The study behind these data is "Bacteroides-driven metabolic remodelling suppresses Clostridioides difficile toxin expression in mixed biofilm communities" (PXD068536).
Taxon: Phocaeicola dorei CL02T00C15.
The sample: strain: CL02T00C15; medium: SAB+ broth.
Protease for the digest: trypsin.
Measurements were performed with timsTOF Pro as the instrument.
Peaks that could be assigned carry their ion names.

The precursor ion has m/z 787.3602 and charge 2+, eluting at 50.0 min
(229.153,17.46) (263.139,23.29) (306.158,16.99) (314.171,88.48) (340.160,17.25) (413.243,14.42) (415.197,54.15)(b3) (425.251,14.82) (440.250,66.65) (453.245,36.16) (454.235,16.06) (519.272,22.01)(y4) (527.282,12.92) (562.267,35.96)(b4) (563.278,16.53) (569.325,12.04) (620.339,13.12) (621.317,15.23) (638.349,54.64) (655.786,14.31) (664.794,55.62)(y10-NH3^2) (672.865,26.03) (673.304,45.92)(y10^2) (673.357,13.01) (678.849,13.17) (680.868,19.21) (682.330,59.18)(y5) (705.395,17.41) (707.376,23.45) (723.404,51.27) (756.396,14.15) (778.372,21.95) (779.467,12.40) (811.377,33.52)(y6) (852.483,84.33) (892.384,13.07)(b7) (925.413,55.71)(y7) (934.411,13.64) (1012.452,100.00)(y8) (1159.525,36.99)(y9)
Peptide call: DIWFSNEYMNVR
Conf.: near certain, 99%
Modifications: none
Molecular formula: C71H100N18O21S
Calculated mass: 1572.7031 Da
Bonds covered: 7 of 11
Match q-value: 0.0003
Neutral mass: 1572.706 Da
Order not shown by the fragments: D1-I2, M9-R12